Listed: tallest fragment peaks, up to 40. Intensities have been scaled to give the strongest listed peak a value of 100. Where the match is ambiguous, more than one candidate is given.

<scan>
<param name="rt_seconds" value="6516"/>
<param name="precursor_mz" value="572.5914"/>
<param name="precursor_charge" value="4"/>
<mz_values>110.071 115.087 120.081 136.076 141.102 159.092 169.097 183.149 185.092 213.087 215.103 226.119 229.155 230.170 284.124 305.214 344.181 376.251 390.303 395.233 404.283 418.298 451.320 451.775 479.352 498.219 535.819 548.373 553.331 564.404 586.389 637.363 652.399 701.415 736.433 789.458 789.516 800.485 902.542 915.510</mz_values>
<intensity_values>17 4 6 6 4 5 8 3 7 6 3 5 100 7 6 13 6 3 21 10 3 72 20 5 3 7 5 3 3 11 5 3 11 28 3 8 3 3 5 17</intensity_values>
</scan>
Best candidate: (+304.21)-FTVHIPALNNSPQLK(+304.21), almost certain, 99%
Modifications: a TMTpro tag on the N-terminus and a TMTpro tag on K15 | Elemental formula: C93[13C]14H173N23[15N]4O27 | Error: +0.9 ppm | Explained intensity: 26% | Cleavages seen: 8 of 14 | Protein match: Sorting nexin-15 (SNX15, Q9NRS6) | Protein positions: 106-120 | Taxon: Homo sapiens | Neutral mass: 2286.336 Da | Stretches of unproven order: F1-T2, P6-A7, L8-S11, P12-Q13
Assigned peaks: 110.071 -> imm. H, 120.081 -> imm. F, 305.214 -> whole tag, 395.233 -> b4++, 451.320 -> y1, 451.775 -> b5++, 535.819 -> b7++, 553.331 -> b2, 564.404 -> y2, 652.399 -> b3, 789.458 -> b4, 789.516 -> y4, 902.542 -> b5

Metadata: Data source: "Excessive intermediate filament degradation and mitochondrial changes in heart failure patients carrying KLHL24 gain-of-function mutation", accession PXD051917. The sample was obtained from Homo sapiens. Cleavage enzyme: trypsin. The peptide ions were fragmented by HCD; the mass spectrometer was Orbitrap Exploris 480.